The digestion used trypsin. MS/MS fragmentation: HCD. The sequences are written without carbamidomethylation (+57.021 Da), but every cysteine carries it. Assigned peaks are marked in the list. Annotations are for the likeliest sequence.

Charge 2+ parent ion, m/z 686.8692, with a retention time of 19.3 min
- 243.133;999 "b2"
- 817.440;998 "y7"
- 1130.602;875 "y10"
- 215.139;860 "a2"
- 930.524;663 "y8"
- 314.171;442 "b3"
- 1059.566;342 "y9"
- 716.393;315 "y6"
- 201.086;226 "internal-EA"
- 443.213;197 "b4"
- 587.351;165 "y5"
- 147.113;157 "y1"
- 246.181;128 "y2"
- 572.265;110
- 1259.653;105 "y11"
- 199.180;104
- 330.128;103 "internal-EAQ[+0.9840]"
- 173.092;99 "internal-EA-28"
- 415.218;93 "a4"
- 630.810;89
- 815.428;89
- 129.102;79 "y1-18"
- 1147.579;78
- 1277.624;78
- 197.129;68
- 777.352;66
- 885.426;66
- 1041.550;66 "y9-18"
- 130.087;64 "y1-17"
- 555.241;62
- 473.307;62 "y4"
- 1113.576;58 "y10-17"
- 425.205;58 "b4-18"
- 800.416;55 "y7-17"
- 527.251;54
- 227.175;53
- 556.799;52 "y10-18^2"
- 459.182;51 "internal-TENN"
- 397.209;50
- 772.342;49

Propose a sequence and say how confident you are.
LEAQ[+0.9840]LTENNIVK (99%)